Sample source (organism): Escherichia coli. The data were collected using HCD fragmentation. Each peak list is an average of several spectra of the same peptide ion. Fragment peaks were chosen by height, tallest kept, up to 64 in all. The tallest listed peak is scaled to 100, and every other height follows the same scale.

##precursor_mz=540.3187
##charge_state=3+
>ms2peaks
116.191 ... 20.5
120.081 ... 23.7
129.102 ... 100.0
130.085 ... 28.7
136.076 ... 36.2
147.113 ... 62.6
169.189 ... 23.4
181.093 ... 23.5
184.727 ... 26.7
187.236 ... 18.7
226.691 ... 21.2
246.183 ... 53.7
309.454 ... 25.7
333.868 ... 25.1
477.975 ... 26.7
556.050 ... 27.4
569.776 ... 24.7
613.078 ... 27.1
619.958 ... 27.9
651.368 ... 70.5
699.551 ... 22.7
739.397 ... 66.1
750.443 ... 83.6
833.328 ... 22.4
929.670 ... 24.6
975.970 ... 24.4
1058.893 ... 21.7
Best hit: QLIKTGDIVEYLVK
Conf.: highly likely, 90%
Calculated mass: 1617.9342 Da
Intensity explained: 52%
Protein: Proline--tRNA ligase (proS, P16659)
Residues: 555-568
Taxon: Escherichia coli
Residues whose order the peaks leave open: Q1-I8, E10-L12
Peak annotations: 129.102 y1-H2O, 750.443 y6, 651.368 y5, 739.397 b7-NH3, 147.113 y1, 246.183 y2, 136.076 Imm-Y, 130.085 y1-NH3